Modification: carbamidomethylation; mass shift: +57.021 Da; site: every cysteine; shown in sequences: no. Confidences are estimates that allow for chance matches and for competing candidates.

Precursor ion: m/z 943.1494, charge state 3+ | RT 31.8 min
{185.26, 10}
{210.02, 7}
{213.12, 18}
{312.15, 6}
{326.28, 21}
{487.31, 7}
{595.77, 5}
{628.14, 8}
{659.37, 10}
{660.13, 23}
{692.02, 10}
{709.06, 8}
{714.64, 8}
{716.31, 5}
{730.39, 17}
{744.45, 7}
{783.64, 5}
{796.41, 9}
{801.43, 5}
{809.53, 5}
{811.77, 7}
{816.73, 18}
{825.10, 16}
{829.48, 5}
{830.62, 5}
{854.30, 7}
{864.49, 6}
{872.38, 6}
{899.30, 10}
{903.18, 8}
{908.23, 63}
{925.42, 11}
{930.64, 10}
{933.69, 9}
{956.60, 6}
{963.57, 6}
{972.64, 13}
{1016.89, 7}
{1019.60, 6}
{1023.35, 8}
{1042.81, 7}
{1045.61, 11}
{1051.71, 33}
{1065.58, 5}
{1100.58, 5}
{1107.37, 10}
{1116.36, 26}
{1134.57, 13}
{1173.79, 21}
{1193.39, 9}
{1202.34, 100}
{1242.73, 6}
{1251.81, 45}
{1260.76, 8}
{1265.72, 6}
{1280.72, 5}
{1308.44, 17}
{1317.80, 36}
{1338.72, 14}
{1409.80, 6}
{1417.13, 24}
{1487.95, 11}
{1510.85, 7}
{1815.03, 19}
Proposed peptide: VLLVGDEGTEPTEAVGSKDTVAGQIADR
ID confidence: 99%
Lower-ranked matches: nothing close
Formula: C119H199N33O46 | Calculated mass: 2826.4247 Da | Precursor error: +0.6 ppm | Cleavages seen: 17 of 27 | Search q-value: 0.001
Peak labels: y6+ = 659.37, y7+ = 730.39, y8+ = 829.48, y9+ = 930.64, y10+ = 1045.61, y12+ = 1260.76, y13+ = 1317.80, y14++ = 709.06, y15+ = 1487.95, y18+ = 1815.03, y18++ = 908.23, y19++ = 972.64, y20++ = 1023.35, y21++ = 1051.71, y22++ = 1116.36, y24++ = 1202.34, y25++ = 1251.81, y26++ = 1308.44, b2+ = 213.12, b3+ = 326.28, b8+ = 783.64, b15+ = 1510.85, y18-H2O++ = 899.30, y19-H2O++ = 963.57, y21-H2O++ = 1042.81, y22-H2O++ = 1107.37, y24-H2O++ = 1193.39, a2+ = 185.26, y11+ or y23++ = 1173.79

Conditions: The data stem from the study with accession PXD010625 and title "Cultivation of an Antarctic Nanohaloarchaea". Conditions of this sample: run type: fraction series; organism: Candidatus Nanohaloarchaeum antarcticus with Halorubrum lacusprofundi (enrichment co-culture); material: cells (whole cell protein extract); extract: SDS-PAGE gel slice, in-gel trypsin digest; fraction: gel slice above 315 kDa. Protease used: trypsin. The measurements were made on Orbitrap Fusion Lumos. Fragments were measured at unit resolution, so match them within 0.5 m/z.